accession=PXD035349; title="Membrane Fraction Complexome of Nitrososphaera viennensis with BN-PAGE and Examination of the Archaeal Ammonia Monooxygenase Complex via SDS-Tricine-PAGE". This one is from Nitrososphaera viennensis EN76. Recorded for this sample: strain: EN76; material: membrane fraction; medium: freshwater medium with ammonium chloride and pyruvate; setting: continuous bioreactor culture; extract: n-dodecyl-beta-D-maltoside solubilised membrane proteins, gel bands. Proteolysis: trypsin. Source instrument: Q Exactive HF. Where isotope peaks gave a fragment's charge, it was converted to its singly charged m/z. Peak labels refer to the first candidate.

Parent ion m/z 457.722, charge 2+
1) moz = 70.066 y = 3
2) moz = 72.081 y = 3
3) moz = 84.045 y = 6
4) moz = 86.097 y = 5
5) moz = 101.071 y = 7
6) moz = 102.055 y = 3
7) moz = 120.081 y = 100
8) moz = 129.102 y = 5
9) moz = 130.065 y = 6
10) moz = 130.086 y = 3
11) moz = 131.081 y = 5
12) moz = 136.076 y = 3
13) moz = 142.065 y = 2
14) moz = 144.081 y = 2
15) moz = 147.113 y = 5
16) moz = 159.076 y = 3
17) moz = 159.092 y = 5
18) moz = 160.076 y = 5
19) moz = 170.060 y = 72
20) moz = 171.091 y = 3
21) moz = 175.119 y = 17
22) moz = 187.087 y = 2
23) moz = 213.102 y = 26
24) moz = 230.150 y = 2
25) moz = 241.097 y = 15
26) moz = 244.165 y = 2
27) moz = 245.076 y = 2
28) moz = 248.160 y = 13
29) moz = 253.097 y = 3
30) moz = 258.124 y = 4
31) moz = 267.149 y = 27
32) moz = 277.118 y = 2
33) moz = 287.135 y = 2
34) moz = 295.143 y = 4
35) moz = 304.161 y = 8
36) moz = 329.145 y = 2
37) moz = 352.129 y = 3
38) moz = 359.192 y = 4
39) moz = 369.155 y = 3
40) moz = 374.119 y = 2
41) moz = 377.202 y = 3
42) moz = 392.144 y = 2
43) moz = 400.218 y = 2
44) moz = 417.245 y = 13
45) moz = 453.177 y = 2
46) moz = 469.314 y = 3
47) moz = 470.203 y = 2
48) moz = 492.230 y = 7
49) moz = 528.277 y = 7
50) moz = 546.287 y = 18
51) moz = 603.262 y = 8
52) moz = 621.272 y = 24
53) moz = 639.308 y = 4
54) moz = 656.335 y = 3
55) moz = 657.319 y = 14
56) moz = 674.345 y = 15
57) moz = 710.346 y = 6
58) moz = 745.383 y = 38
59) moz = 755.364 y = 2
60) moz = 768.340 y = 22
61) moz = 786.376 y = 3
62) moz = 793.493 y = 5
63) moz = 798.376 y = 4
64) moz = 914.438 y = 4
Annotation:
147.113,y1 +K
244.165,y2 +P
786.376,y7
329.145,b3 +QAE
768.340,b7
129.102,y1-H2O
130.086,y1-NH3
101.071,a1
914.438,parent
70.066,immonium P
84.045,immonium E-H2O
102.055,immonium E
Candidate peptides: {"QAENPMPK": 0.85, "anything else": 0.15}
Modified residues: none
Calculated monoisotopic mass: 913.4328 Da
Matched intensity: 11%
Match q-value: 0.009
Protein: Putative Alpha/beta hydrolase fold (NVIE_007160, A0A060HI25)
Location: 211-218
Species: Nitrososphaera viennensis